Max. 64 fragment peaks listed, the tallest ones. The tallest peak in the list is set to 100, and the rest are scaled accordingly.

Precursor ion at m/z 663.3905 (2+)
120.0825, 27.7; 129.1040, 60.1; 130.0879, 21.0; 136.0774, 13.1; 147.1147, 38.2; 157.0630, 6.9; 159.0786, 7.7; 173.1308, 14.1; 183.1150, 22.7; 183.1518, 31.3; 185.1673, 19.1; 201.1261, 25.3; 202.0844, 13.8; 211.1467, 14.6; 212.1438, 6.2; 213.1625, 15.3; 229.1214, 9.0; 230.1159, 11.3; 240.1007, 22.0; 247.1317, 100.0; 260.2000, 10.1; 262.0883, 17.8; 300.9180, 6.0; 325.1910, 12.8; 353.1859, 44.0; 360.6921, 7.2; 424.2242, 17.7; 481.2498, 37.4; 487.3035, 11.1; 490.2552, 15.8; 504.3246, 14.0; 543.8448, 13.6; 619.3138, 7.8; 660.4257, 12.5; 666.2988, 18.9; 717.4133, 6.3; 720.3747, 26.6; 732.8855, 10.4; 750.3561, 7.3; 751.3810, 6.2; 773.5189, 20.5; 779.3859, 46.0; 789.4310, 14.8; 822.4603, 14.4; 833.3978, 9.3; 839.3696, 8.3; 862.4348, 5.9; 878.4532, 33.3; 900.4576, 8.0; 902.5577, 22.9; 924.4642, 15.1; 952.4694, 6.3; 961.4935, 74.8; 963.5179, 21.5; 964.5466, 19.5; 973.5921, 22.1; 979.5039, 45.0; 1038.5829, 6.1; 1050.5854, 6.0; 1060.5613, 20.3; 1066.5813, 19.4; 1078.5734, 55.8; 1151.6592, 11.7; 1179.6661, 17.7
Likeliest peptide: [Gln->pyro-Glu]-QQLAELRPFIK
Probability correct: 99%
Lower-ranked matches: none
Formula: C62H100N16O16 | Calculated mass: 1324.7503 Da | Error: +12.2 ppm | From protein: Site-specific DNA-methyltransferase (adenine-specific) (C122C_1919, A0ABP2B1R7) | Protein's organism: Leuconostoc gasicomitatum
Peak annotations: immonium F 120.0825, y1-H2O 129.1040, y1-NH3 130.0879, y1 147.1147, b2 240.1007, y2 260.2000, a3 325.1910, b3 353.1859, b4 424.2242, y8 2+ 487.3035, y4 504.3246, y9 2+ 543.8448, y5 660.4257, y6 773.5189, b7 822.4603, y7 902.5577, y8 973.5921, a9 1038.5829, b9 1066.5813, b10 1179.6661

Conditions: Digestion protease: trypsin. Instrument and fragmentation method: Q Exactive HF-X, HCD.